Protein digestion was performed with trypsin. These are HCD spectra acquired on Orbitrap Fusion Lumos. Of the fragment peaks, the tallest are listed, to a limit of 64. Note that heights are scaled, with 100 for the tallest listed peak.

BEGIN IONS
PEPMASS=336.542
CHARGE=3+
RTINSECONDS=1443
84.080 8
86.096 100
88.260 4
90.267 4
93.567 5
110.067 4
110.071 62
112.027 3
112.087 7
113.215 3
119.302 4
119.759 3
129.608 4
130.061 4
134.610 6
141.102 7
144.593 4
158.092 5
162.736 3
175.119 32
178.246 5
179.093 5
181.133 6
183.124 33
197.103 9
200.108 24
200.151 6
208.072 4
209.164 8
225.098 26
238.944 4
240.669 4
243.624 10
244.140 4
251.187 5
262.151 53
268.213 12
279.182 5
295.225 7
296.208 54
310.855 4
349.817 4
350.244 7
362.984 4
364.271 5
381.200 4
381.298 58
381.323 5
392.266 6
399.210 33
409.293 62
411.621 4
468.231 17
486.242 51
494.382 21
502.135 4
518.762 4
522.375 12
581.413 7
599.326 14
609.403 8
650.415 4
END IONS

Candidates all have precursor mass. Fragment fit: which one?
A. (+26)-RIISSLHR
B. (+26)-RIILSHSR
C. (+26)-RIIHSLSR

Select B ((+26)-RIILSHSR). In terms of matched b and y ions, the counts are 5 for A, 12 for B and 6 for C.

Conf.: fairly high, 90%
Interpreted peaks: imm. L/I 86.10, imm. H 110.07, imm. R-NH3 112.09, y1-NH3 158.09, y1 175.12, b1 183.12, internal SH-CO 197.10, y3^2 200.11, internal SH 225.10, y4^2 243.62, y2-H2O 244.14, y2 262.15, a2 268.21, b2-NH3 279.18, b2 296.21, y3-H2O 381.20, a3 381.30, b3-NH3 392.27, y3 399.21, b3 409.29, y4-H2O 468.23, y4 486.24, a4 494.38, b4 522.38, a5 581.41, y5 599.33, b5 609.40